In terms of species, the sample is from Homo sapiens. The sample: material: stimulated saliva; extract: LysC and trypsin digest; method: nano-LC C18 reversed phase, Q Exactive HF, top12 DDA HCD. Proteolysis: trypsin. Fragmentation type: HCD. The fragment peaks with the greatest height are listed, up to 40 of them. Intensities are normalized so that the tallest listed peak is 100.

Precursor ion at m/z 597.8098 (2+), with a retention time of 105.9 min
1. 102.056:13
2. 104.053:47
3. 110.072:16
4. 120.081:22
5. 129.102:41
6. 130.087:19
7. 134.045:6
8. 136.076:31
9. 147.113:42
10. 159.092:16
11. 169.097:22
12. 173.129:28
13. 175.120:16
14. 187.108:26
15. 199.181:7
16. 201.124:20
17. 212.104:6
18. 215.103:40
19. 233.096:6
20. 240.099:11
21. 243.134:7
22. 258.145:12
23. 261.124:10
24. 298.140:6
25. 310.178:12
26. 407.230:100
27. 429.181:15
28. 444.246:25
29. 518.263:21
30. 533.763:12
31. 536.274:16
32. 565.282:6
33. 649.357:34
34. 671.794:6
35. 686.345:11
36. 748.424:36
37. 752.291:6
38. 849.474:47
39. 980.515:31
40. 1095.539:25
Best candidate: VDMTVIEPYK 99%
PTMs: none
Chemical formula: C54H87N11O17S
Theoretical neutral mass: 1193.6002 Da
Precursor error: +4.0 ppm
Cleavages seen: 9 of 9
Protein's organism: Homo sapiens
Measured neutral mass: 1193.605 Da
Explained peaks:
y1 147.113
y2 310.178
y3 407.230
y4 536.274
y5 649.357
y6 748.424
y7 849.474
y8 980.515
y9 1095.539
b2 215.103
y1-H2O 129.102
y1-NH3 130.087
y4-H2O 518.263
b4-H2O 429.181
a2 187.108
int(TV-CO) 173.129
int(TV) 201.124
int(MT) 233.096
int(IE) 243.134
int(PY) 261.124
imm(E) 102.056
imm(M) 104.053
imm(Y) 136.076